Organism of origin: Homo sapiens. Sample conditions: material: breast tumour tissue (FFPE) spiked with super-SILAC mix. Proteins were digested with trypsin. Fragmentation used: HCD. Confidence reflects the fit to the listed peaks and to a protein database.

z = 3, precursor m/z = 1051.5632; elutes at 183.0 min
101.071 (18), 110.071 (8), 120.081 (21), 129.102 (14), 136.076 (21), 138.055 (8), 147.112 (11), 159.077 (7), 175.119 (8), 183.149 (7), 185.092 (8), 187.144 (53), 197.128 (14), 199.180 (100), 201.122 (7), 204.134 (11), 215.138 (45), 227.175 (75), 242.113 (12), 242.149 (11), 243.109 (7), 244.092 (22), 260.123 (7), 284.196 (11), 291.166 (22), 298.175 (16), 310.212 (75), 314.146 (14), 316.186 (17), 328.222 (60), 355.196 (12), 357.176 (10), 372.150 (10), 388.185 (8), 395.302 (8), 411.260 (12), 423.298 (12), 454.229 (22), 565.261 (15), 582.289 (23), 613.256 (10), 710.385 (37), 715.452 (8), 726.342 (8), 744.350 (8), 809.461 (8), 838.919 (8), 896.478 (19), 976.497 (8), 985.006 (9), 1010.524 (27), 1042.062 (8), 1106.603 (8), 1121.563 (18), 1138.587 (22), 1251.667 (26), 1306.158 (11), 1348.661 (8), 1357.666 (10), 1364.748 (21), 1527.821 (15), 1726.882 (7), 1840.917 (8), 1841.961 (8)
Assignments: 147.112 -> y1 +K | 204.134 -> y2 +G | 291.166 -> y3 +S | 454.229 -> y4 +Y | 582.289 -> y5 +Q | 710.385 -> y6 +K | 809.461 -> y7 +V | 896.478 -> y8 +S | 1010.524 -> y9 +N | 1138.587 -> y10 +Q | 1251.667 -> y11 +L | 1364.748 -> y12 +L | 1527.821 -> y13 +Y | 985.006 -> y17^2 | 1306.158 -> y23^2 | 227.175 -> b2 +II | 328.222 -> b3 +T | 129.102 -> y1-H2O | 565.261 -> y5-NH3 | 1121.563 -> y10-NH3 | 976.497 -> y17-NH3^2 | 310.212 -> b3-H2O | 423.298 -> b4-H2O | 199.180 -> a2 | 159.077 -> internal TG | 187.144 -> internal IT-CO | 197.128 -> internal IT-H2O | 215.138 -> internal IT | 242.113 -> internal TGT-H2O | 242.149 -> internal QI | 243.109 -> internal QN | 244.092 -> internal QD | 260.123 -> internal TGT | 298.175 -> internal TIT-H2O | 314.146 -> internal QNA | 316.186 -> internal TIT | 357.176 -> internal DQI | 372.150 -> internal QDQ | 388.185 -> internal TGTQ | 101.071 -> imm Q | 136.076 -> imm Y
ID: IITITGTQDQIQNAQYLLQNSVKQYSGK, 99%
Modifications: none
Molecular formula: C138H226N38O46
Explained intensity: 82%
Protein's organism: Homo sapiens
Measured neutral mass: 3151.668 Da
Order not shown by the fragments: I4-T5, G6-I11, Q12-Q15